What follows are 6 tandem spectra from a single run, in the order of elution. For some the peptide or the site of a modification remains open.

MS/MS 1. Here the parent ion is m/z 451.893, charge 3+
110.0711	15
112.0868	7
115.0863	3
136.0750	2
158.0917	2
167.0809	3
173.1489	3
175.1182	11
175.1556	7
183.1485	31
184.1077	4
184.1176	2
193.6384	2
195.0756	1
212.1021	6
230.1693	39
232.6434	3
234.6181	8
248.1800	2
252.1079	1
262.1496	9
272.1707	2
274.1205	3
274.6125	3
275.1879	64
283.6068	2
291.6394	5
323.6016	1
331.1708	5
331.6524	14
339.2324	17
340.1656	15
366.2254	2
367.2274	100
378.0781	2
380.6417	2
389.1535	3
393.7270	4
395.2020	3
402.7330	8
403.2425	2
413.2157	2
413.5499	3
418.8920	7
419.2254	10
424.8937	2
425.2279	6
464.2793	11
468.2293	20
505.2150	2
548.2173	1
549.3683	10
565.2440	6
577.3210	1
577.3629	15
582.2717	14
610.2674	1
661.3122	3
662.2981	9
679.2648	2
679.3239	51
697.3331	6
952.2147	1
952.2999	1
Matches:
  [TMT6plex]-HPIPNHS[Phospho]SR | 95%
Peak annotations: 367.2274 (b1), 679.3239 (y6-H3PO4), 230.1693 (cleaved tag), 468.2293 (y4-H3PO4), 339.2324 (a1), 340.1656 (y6-H3PO4²⁺), 110.0711 (Imm-H), 577.3629 (b3), 582.2717 (y5-H3PO4), 175.1182 (y1), 464.2793 (b2), 549.3683 (a3), 262.1496 (y2), 234.6181 (y4-H3PO4²⁺), 112.0868 (Imm-R-NH3), 212.1021 (internal PN), 291.6394 (y5-H3PO4²⁺), 331.1708 (y3-H3PO4), 184.1077 (internal PN-CO), 232.6434 (b2²⁺), 389.1535 (y6²⁺), 380.6417 (y6-NH3²⁺), 283.6068 (y4²⁺), 158.0917 (y1-NH3), 184.1176 (b1²⁺), 252.1079 (internal NH)

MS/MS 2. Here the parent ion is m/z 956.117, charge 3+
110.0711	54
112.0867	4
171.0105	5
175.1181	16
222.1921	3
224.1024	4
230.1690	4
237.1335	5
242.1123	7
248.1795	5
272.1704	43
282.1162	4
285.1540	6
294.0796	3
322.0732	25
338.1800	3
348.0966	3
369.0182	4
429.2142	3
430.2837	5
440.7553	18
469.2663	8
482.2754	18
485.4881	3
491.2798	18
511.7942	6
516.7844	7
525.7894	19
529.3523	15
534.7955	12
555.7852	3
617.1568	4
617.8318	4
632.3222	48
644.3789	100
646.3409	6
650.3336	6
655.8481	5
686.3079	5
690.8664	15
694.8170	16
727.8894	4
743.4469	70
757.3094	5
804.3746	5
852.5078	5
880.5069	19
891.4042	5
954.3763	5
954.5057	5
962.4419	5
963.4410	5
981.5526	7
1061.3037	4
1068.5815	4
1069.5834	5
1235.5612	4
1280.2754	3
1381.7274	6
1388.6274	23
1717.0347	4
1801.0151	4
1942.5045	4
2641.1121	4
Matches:
  [TMT6plex]-SLVDVHTSPSGAPGSGGAASGDGPHS[Phospho]PR | 98%
Peak annotations: 644.3789 (b4), 743.4469 (b5), 110.0711 (Imm-H), 632.3222 (y6-H3PO4), 272.1704 (y2), 1388.6274 (y16-H3PO4), 880.5069 (b6), 525.7894 (b8-H2O²⁺), 491.2798 (b7²⁺), 482.2754 (b7-H2O²⁺), 440.7553 (b6²⁺), 175.1181 (y1), 694.8170 (y16-H3PO4²⁺), 529.3523 (b3), 690.8664 (b12²⁺), 534.7955 (b8²⁺), 242.1123 (internal PSG), 981.5526 (b7), 646.3409 (b11-H2O²⁺), 237.1335 (internal VH), 430.2837 (b2), 1069.5834 (b8 13C), 963.4410 (y10-H3PO4 13C), 804.3746 (y8-H3PO4), 852.5078 (a6), 891.4042 (y9-H3PO4), 962.4419 (y10-H3PO4), 617.8318 (b10-H2O²⁺), 1068.5815 (b8), 230.1690 (cleaved tag), 224.1024 (internal PSG-H2O), 112.0867 (Imm-R-NH3), 338.1800 (internal VHT)

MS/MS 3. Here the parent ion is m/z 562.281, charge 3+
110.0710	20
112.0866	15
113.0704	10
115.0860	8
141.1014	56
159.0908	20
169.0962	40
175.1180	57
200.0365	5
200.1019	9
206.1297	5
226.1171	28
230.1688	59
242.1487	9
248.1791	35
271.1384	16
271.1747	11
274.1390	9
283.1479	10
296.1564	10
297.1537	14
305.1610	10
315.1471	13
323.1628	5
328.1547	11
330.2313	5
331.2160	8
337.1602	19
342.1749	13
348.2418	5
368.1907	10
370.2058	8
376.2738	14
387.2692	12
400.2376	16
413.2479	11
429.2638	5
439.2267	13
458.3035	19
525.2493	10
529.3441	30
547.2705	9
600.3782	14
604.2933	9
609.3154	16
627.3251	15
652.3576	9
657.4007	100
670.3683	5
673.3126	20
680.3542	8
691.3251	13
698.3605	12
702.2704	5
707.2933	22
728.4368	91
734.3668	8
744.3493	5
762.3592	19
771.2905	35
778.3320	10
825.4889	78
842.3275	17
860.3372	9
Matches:
  [TMT6plex]-TS[Phospho]M[Oxidation]GSAPAGAAAVIR | 98%
Peak annotations: 657.4007 (y7), 728.4368 (y8), 825.4889 (y9), 230.1688 (cleaved tag), 175.1180 (y1), 141.1014 (internal AP-CO), 169.0962 (internal AP), 771.2905 (b5-H2O), 529.3441 (y5), 226.1171 (internal PAG), 762.3592 (b6-H3PO4), 458.3035 (y4), 842.3275 (b6-H2O), 400.2376 (b2-H3PO4), 271.1384 (internal AGAA), 112.0866 (Imm-R-NH3), 600.3782 (y6), 297.1537 (internal APAG), 691.3251 (b5-H3PO4), 439.2267 (internal PAGAAA), 387.2692 (y3), 271.1747 (y2-NH3), 413.2479 (y9²⁺), 368.1907 (internal PAGAA), 860.3372 (b6), 547.2705 (b3-H3PO4), 604.2933 (b4-H3PO4), 200.1019 (internal AGA), 242.1487 (internal AAV), 331.2160 (b1), 702.2704 (b4)

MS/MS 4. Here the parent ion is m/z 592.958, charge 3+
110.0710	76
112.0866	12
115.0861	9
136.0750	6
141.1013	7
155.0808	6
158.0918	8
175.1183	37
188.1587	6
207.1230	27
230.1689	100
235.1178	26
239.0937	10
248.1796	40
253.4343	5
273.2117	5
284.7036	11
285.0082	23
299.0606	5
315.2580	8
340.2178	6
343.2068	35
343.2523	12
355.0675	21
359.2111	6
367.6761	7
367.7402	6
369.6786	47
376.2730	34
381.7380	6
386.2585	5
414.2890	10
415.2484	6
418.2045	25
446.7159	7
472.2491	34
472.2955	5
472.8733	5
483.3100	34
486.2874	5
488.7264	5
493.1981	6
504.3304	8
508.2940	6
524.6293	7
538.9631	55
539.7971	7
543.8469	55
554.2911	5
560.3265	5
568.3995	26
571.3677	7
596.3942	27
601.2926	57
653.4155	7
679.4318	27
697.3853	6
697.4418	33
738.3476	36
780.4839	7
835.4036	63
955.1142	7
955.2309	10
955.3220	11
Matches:
  [TMT6plex]-IAS[Phospho]ITM[Oxidation]PHEEPAR | 95%
Peak annotations: 230.1689 (cleaved tag), 110.0710 (Imm-H), 835.4036 (y7), 601.2926 (y5), 369.6786 (y6²⁺), 175.1183 (y1), 738.3476 (y6), 343.2068 (y3), 472.2491 (y4), 483.3100 (b3-H3PO4), 697.4418 (b5-H3PO4), 596.3942 (b4-H3PO4), 207.1230 (internal PH-CO), 235.1178 (internal PH), 418.2045 (y7²⁺), 343.2523 (b1), 112.0866 (Imm-R-NH3), 414.2890 (b2), 315.2580 (a1), 158.0918 (y1-NH3), 539.7971 (b8-H3PO4²⁺), 493.1981 (internal PHEE)

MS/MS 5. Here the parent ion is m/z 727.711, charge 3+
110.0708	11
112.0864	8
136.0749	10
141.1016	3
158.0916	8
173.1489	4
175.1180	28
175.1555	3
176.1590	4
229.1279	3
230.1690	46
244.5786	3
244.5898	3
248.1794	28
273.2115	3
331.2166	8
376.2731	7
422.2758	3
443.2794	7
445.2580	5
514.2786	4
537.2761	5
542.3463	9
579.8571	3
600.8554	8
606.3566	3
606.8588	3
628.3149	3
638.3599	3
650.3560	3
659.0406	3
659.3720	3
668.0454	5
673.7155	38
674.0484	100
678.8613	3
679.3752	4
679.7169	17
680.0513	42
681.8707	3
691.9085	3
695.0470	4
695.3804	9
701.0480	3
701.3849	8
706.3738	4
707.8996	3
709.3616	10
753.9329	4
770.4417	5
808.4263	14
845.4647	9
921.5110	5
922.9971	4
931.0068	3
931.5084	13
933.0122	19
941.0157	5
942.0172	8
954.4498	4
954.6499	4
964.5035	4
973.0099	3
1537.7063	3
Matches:
  [TMT6plex]-TNS[Phospho]K[TMT6plex]SGM[Oxidation]LVATGYAAR | 70%
  [TMT6plex]-TNSK[TMT6plex]S[Phospho]GM[Oxidation]LVATGYAAR | 30%
The peaks do not settle the modification site.
Peak annotations, assuming the first: 230.1690 (cleaved tag), 175.1180 (y1), 808.4263 (y8), 136.0749 (Imm-Y), 709.3616 (y7), 695.3804 (prec-H3PO4³⁺ 13C), 158.0916 (y1-NH3), 112.0864 (Imm-R-NH3), 331.2166 (b1), 921.5110 (y9), 445.2580 (b2), 537.2761 (y5), 706.3738 (prec-CH4SO³⁺), 514.2786 (b3-H3PO4), 695.0470 (prec-H3PO4³⁺), 638.3599 (b8-H3PO4²⁺), 229.1279 (y2-NH3)

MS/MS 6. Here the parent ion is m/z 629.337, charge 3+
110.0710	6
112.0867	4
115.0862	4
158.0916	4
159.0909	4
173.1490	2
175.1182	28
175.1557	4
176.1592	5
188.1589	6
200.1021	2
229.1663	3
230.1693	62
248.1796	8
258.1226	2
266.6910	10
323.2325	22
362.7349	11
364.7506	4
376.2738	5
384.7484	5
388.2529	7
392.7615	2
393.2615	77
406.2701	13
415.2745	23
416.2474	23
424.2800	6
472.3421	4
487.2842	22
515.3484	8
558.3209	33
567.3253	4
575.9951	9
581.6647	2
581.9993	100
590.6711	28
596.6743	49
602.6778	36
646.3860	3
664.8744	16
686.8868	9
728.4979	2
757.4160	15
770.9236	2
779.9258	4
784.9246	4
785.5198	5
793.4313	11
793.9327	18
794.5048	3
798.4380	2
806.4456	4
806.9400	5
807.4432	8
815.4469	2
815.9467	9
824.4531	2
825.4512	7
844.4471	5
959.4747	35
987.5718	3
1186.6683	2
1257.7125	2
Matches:
  [TMT6plex]-WAAAQSDTT[Phospho]LK[TMT6plex]R | 95%
Peak annotations: 230.1693 (cleaved tag), 596.6743 (prec-H3PO4³⁺), 959.4747 (b7), 558.3209 (b3), 175.1182 (y1), 416.2474 (b1), 415.2745 (y5-H3PO4²⁺), 487.2842 (b2), 323.2325 (y3²⁺), 757.4160 (b5), 266.6910 (y2²⁺), 686.8868 (y11-H3PO4²⁺), 515.3484 (y2-NH3), 388.2529 (a1), 844.4471 (b6), 112.0867 (Imm-R-NH3), 158.0916 (y1-NH3), 364.7506 (y4-H3PO4²⁺), 159.0909 (Imm-W), 728.4979 (y4-H3PO4)

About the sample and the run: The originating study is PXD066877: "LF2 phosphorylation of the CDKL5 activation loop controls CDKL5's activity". This sample is of Chlamydomonas reinhardtii origin. The study asks how the kinase CDKL5 (LF5) is activated by LF2 and how its loss changes cilia in Chlamydomonas. Purified flagella from wild type and lf5 mutant cells, along with CDKL5 mutant and rescued strains, were compared by TMT-labelled proteomics and phosphoproteomics. Each run holds a TMT mix of several strains. Sample conditions: method: TMT 6-plex, Q Exactive Plus. Peptides were produced with trypsin as the protease. Ions fragmented via HCD.